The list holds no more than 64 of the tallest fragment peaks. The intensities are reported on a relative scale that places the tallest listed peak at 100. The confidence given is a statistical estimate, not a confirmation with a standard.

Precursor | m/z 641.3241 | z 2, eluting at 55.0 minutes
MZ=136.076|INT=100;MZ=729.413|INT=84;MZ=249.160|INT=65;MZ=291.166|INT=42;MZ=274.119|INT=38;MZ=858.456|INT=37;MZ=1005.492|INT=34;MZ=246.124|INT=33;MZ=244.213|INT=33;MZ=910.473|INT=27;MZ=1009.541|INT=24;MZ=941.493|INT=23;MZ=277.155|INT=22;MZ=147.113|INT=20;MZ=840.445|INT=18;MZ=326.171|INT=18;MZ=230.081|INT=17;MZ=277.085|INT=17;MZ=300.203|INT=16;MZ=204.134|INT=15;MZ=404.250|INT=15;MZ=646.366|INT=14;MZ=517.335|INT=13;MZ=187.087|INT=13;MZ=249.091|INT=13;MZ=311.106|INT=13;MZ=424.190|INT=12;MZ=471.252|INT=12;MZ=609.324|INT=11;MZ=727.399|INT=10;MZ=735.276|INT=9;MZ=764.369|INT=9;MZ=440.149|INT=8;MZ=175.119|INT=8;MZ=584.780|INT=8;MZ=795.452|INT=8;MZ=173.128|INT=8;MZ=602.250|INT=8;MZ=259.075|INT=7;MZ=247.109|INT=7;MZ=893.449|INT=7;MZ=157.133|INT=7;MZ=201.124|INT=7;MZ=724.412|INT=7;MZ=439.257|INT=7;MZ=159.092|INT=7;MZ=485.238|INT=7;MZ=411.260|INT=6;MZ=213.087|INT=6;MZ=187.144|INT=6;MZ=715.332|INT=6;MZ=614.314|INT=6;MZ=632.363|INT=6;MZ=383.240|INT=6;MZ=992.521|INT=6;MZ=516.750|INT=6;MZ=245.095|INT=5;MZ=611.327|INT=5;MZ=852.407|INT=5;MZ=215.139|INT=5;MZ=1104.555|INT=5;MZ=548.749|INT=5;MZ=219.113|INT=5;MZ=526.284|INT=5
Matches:
1. LYM(ox)EPDLISGK: secure, 99%
PTMs: oxidation on M3 | Molecular formula: C57H92N12O19S | Precursor mass error: +1.1 ppm | Bonds covered: 10 of 10 | Measured neutral mass: 1280.634 Da | Stretches of unproven order: none
Peaks accounted for: 136.076 = imm. Y | 147.113 = y1+ | 173.128 = internal IS-CO | 201.124 = internal IS | 204.134 = y2+ | 213.087 = internal PD | 249.091 = internal M(ox)E-CO | 249.160 = a2+ | 259.075 = internal M(ox)E-H2O | 277.085 = internal M(ox)E | 277.155 = b2+ | 291.166 = y3+ | 311.106 = internal YM(ox) | 326.171 = internal PDL | 404.250 = y4+ | 424.190 = b3+ | 439.257 = internal PDLI | 440.149 = internal YM(ox)E | 517.335 = y5+ | 526.284 = internal PDLIS | 584.780 = y10++ | 609.324 = p-CH4SO++ | 632.363 = y6+ | 729.413 = y7+ | 840.445 = y8-H2O+ | 858.456 = y8+ | 941.493 = y9-CH4SO+ | 1005.492 = y9+ | 1104.555 = y10-CH4SO+

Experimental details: Species of origin: Entamoeba histolytica HM-1:IMSS. DSP crosslinking, anti-HA agarose immunoprecipitation, HA-peptide elution; SP3 cleanup, reduction/alkylation, on-bead trypsin digestion; nanoLC C18 reverse-phase, Orbitrap Fusion Lumos DDA with HCD; Mascot/Scaffold search. Sample conditions: strain: HM-1:IMSS; material: trophozoites; genotype: HA-EhRacM overexpression; treatment: DSP crosslinking; medium: BIS medium; extract: anti-HA co-immunoprecipitation eluate. Proteins were cut into peptides with trypsin. Spectra from Orbitrap Fusion Lumos.